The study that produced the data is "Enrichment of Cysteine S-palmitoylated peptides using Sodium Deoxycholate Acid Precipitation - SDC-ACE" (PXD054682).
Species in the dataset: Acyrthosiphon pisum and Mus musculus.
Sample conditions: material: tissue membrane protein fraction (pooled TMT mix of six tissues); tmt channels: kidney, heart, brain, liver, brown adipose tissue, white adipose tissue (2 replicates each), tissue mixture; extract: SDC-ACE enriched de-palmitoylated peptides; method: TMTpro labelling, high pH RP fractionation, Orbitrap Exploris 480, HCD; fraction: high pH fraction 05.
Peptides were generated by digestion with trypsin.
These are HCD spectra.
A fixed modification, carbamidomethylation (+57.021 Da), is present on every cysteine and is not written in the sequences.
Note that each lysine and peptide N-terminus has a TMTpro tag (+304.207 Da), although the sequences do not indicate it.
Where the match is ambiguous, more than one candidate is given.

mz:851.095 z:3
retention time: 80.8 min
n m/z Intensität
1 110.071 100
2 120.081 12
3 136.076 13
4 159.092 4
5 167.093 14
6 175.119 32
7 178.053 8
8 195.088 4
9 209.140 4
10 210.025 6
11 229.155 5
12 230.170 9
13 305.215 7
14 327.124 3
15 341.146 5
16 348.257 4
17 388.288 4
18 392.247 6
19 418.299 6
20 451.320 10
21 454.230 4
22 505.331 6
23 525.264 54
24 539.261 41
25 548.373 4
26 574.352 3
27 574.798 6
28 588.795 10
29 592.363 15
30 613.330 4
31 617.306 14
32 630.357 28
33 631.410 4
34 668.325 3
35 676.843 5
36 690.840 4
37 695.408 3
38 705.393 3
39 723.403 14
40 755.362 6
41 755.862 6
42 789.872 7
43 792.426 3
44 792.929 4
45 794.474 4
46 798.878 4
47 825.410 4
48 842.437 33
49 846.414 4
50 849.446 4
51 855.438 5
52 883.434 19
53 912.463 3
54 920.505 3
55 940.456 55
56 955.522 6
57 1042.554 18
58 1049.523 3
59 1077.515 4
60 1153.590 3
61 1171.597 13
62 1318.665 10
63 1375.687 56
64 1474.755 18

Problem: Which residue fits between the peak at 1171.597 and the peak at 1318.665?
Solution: The spacing comes out at 147.068. That corresponds to phenylalanine (F), residue mass 147.068.

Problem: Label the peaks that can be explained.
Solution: {"H immonium": 110.07, "F immonium": 120.08, "internal GH-CO": 167.09, "y1": 175.12, "internal GH": 195.09, "tag ion": 305.22, "internal PDQ": 341.15, "b1": 392.25, "internal LPDQ": 454.23, "b2": 505.33, "b7^2+": 539.26, "b3-H2O": 574.35, "b8^2+": 588.80, "b3": 592.36, "y5-NH3": 613.33, "b9^2+": 617.31, "y5": 630.36, "internal PDQLVD": 668.33, "b10^2+": 690.84, "a4": 695.41, "b4-H2O": 705.39, "b4": 723.40, "b11^2+": 755.36, "b11^2+ M+1": 755.86, "b12-H2O^2+": 789.87, "b12^2+": 798.88, "y7-NH3": 825.41, "y7": 842.44, "b13-H2O^2+": 846.41, "a5": 855.44, "b5": 883.43, "a6": 912.46, "b6": 940.46, "y8": 955.52, "y9": 1042.55, "a7": 1049.52, "b7": 1077.52, "y10-H2O": 1153.59, "y10": 1171.60, "y11": 1318.67, "y12": 1375.69, "y13": 1474.76}

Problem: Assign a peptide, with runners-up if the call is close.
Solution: SLSMCGHVGFESLPDQLVDR
How sure: very strong, 99%